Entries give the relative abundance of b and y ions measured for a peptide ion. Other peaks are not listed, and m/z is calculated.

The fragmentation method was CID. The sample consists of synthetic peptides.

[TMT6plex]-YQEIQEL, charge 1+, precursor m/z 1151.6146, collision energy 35
393.2336 : 0.080 b1
521.2921 : 0.190 b2
650.3347 : 0.740 b3
759.3883 : 0.010 y6
763.4188 : 0.610 b4
891.4774 : 0.680 b5
1020.5200 : 1.000 b6

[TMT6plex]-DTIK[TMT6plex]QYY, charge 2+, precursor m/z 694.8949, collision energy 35
345.1445 : 0.220 y2
446.2448 : 0.120 b2
458.7970 : 0.310 b4++
522.8263 : 0.980 b5++
559.3289 : 0.120 b3
604.3580 : 1.000 b6++
830.4610 : 0.210 y4
916.5868 : 0.060 b4
943.5450 : 0.080 y5
1044.5928 : 0.280 y6

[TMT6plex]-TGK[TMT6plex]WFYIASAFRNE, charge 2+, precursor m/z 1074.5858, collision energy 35
331.2179 : 0.020 b1
388.2393 : 0.020 b2
397.6932 : 0.010 y7++
418.2045 : 0.060 y3
454.2352 : 0.010 y8++
535.7669 : 0.020 y9++
565.2729 : 0.080 y4
609.3011 : 0.100 y10++
636.3100 : 0.070 y5
677.8998 : 0.170 b7++
702.3408 : 0.060 y11++
713.4184 : 0.300 b8++
723.3420 : 0.230 y6
745.4973 : 0.300 b3
756.9344 : 0.280 b9++
792.4529 : 0.170 b10++
794.3792 : 0.370 y7
865.9872 : 0.120 b11++
880.9697 : 0.150 y12++
907.4632 : 0.280 y8
909.4805 : 0.880 y13++
931.5765 : 0.280 b4
944.0377 : 0.610 b12++
1001.0592 : 1.000 b13++
1078.6450 : 0.080 b5
1217.5950 : 0.260 y10
1241.7083 : 0.410 b6
1354.7924 : 0.270 b7
1403.6743 : 0.300 y11
1425.8295 : 0.270 b8
1512.8615 : 0.080 b9
1583.8987 : 0.070 b10
1730.9670 : 0.050 b11
1760.9321 : 0.020 y12
1817.9536 : 0.100 y13

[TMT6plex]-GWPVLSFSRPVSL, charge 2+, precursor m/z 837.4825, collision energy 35
287.1917 : 0.165 b1
415.2551 : 0.035 y4
446.7480 : 0.047 y8++
473.2710 : 0.388 b2
570.3237 : 0.035 b3
571.3562 : 0.035 y5
601.3506 : 0.024 y11++
630.3585 : 0.282 b9++
658.3882 : 0.071 y6
669.3922 : 0.165 b4
678.8849 : 0.047 b10++
694.3903 : 0.047 y12++
728.4191 : 0.188 b11++
771.9351 : 0.588 b12++
782.4763 : 0.247 b5
805.4567 : 0.906 y7
869.5082 : 0.082 b6
892.4887 : 0.188 y8
1005.5728 : 0.165 y9
1016.5767 : 0.071 b7
1103.6086 : 0.035 b8
1104.6411 : 0.071 y10
1201.6940 : 1.000 y11
1259.7098 : 0.047 b9
1387.7732 : 0.059 y12

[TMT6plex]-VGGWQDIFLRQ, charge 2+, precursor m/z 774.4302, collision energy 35
303.1775 : 0.020 y2
329.2386 : 0.110 b1
386.2601 : 0.050 b2
416.2616 : 0.030 y3
443.2816 : 0.050 b3
563.3300 : 0.080 y4
610.3146 : 0.030 y10++
629.3608 : 0.080 b4
676.4141 : 0.850 y5
701.3956 : 0.680 b10++
757.4194 : 0.130 b5
791.4410 : 0.040 y6
872.4464 : 1.000 b6
919.4996 : 0.050 y7
985.5305 : 0.180 b7
1105.5789 : 0.040 y8
1132.5989 : 0.120 b8
1162.6003 : 0.040 y9
1219.6218 : 0.250 y10
1245.6830 : 0.080 b9
1401.7841 : 0.010 b10